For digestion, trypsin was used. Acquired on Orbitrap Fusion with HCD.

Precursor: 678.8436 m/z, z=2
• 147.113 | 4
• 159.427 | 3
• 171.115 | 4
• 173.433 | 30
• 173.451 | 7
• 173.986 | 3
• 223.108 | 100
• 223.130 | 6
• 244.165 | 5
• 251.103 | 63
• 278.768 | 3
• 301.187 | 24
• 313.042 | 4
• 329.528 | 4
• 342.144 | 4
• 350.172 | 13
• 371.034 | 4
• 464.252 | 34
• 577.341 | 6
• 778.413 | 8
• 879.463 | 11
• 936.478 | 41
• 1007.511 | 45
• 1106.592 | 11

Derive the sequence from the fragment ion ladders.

The precursor sits at m/z 678.8436 with charge 2+, so the neutral mass is 1355.673 Da.

Stepping through the y ions from the C-terminus, beginning from water plus a proton (19.018):
y1 147.113: +128.095 = K
y2 244.165: +97.052 = P
y3 301.187: +57.022 = G
y4 464.252: +163.065 = Y
y5 577.341: +113.089 = L/I
y7 778.413: +201.072 = a gap that fits N + S (order open)
y8 879.463: +101.050 = T
y9 936.478: +57.015 = G
y10 1007.511: +71.033 = A
y11 1106.592: +99.081 = V
Going from the last y ion to the whole peptide (MH+): 250.09 = a gap that fits C + F, or S + Y (order open)

b ladder, starting at 1.007 for a proton, read from the N-terminus:
b2 251.103: +250.096 = a gap that fits C + F, or S + Y (order open)
b3 350.172: +99.069 = V

Combined: [gap 250.096]VAGT[gap 201.072]LYGPK. These steps give only the mass of each gap. L stands for leucine or isoleucine, which have the same mass.

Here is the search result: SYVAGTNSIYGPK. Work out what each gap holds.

250.096 = SY (calculated 250.095)
201.072 = NS (calculated 201.075)
Peptide mass: 1355.672 Da (calculated).

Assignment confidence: confident
Ions assigned:
223.108  a2
251.103  b2
1007.511  y10
936.478  y9
464.252  y4
301.187  y3
350.172  b3
1106.592  y11
879.463  y8
778.413  y7
577.341  y5
244.165  y2
147.113  y1
171.115  internal VA